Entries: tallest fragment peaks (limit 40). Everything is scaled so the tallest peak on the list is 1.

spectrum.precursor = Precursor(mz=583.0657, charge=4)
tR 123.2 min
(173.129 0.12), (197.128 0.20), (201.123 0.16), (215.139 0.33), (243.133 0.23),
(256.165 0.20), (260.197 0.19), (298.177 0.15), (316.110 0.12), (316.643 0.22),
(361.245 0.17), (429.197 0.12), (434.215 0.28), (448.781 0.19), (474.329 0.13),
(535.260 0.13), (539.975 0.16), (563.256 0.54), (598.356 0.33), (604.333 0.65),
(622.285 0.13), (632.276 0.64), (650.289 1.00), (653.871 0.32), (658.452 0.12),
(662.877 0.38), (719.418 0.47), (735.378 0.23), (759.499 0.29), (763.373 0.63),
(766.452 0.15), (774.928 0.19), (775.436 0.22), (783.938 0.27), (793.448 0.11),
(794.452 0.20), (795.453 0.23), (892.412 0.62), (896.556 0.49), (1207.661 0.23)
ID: RYNESLELEDAIHTAILTLK, probability 99%
Formula: C103H169N27O34
Theoretical neutral mass: 2328.2325 Da
Protein: Proteasome subunit alpha type (NEMVEDRAFT_v1g165493, A7S263)
Residues: 176-195
Taxon: Nematostella vectensis
Order not fixed by the main ion series: R1-N3, D10-I12, A15-I16, L19-K20
Assigned peaks:
(173.129 0.12) internal SL-CO, (197.128 0.20) internal LT-H2O, (201.123 0.16) internal SL, (215.139 0.33) internal LT, (243.133 0.23) internal LE,
(256.165 0.20) none, (260.197 0.19) y2, (298.177 0.15) none, (316.110 0.12) none, (316.643 0.22) b5-H2O++,
(361.245 0.17) y3, (429.197 0.12) internal LEDA, (434.215 0.28) b3, (448.781 0.19) y8++, (474.329 0.13) y4,
(535.260 0.13) a4, (539.975 0.16) none, (563.256 0.54) b4, (598.356 0.33) y11++, (604.333 0.65) none,
(622.285 0.13) none, (632.276 0.64) b5-H2O, (650.289 1.00) b5, (653.871 0.32) y12-H2O++, (658.452 0.12) y6,
(662.877 0.38) y12++, (719.418 0.47) y13++, (735.378 0.23) a6, (759.499 0.29) y7, (763.373 0.63) b6,
(766.452 0.15) none, (774.928 0.19) y14-H2O++, (775.436 0.22) y14-H2O++ M+1, (783.938 0.27) y14++, (793.448 0.11) none,
(794.452 0.20) none, (795.453 0.23) none, (892.412 0.62) b7, (896.556 0.49) y8, (1207.661 0.23) none

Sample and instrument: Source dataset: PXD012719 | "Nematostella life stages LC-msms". Origin (species): Nematostella vectensis. The protease here was trypsin. Instrument: Q Exactive (fragmentation by HCD).